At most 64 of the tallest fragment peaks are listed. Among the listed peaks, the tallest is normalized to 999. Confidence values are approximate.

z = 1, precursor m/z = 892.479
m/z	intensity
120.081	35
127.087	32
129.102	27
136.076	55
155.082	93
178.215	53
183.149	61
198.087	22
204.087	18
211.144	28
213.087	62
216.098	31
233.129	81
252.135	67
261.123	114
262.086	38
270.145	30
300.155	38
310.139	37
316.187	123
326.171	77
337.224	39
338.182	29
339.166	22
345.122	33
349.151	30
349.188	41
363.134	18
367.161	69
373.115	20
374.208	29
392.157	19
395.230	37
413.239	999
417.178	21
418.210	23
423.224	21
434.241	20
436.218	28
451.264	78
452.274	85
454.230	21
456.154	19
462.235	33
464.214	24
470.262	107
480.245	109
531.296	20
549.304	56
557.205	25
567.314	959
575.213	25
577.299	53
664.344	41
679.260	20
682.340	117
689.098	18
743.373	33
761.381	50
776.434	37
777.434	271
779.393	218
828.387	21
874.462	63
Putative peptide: LPDPGPPSL (0.99)
Modified residues: none | Matched intensity: 71% | Cleavages seen: 7 of 8 | Protein: Interferon regulatory factor 3 (IRF3, Q14653) | Taxon: Homo sapiens | Neutral mass: 891.472 Da
Marked peaks: {"413.239": "y4", "567.314": "y6", "779.393": "y8", "316.187": "y3", "682.340": "y7", "480.245": "b5", "470.262": "y5", "155.082": "internal PG", "326.171": "b3", "367.161": "internal PDPG", "252.135": "internal PGP", "874.462": "precursor-H2O", "213.087": "internal PD", "183.149": "a2", "549.304": "y6-H2O", "577.299": "b6", "761.381": "b8", "349.188": "internal PGPP", "395.230": "y4-H2O", "310.139": "internal PDP", "462.235": "b5-H2O", "743.373": "b8-H2O", "127.087": "internal PG-CO", "211.144": "b2", "436.218": "internal PGPPS", "464.214": "internal PDPGP", "339.166": "internal GPPS", "423.224": "b4"}

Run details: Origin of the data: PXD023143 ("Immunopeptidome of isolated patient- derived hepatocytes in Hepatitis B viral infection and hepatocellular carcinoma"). Species: Homo sapiens. Conditions of this sample: extract: HLA-I bound peptides (immunoprecipitation). These peptides were analyzed without prior protease digestion. Instrument: Orbitrap Fusion Lumos, HCD.